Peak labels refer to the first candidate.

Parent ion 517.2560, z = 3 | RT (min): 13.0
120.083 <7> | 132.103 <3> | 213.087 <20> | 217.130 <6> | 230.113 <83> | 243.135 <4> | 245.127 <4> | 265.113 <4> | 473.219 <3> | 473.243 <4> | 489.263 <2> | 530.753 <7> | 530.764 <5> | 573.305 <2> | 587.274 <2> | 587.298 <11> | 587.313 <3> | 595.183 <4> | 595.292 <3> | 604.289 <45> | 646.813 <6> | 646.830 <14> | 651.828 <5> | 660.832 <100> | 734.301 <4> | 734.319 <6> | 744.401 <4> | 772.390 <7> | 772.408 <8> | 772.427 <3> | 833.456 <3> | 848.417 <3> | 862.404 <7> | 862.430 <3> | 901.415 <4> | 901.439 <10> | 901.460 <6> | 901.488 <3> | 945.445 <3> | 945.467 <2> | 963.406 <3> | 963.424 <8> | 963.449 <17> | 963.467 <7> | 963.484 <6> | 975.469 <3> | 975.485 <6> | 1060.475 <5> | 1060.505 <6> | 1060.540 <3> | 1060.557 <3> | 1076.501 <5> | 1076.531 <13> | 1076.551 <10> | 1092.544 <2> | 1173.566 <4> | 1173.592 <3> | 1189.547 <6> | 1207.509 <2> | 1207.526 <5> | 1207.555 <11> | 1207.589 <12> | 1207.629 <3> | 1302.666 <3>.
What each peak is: y2 = 230.113, y9 = 1076.501, b2 = 245.127, b8 2+ = 489.263, b9 = 1092.544, b10 2+ = 604.289, b11 2+ = 660.832, y2-NH3 = 213.087, b11-H2O 2+ = 651.828, a2 = 217.130, immonium F = 120.083
Peptide call: FPTKERAFDDIPN (99%)
Modifications: none
Elemental formula: C70H104N18O22
Theoretical neutral mass: 1548.7573 Da
Share of listed intensity explained: 49%
Cleavages seen: 6 of 12
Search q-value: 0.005
Taxon: Homo sapiens
Measured neutral mass: 1548.746 Da

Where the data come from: The biological material was derived from Homo sapiens. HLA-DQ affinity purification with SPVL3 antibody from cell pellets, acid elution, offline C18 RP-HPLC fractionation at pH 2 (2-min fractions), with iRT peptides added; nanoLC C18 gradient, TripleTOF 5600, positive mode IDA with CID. Experimental condition: run type: fraction series; strain: IHW09004; material: HLA-homozygous B lymphoblastoid cells; medium: RPMI with 15% fetal bovine serum and sodium pyruvate; extract: HLA-DQ-bound peptides (SPVL3 antibody affinity eluate); fraction: RP-HPLC fraction 19. Enzyme field: none; sample not digested. The data come from TripleTOF 5600.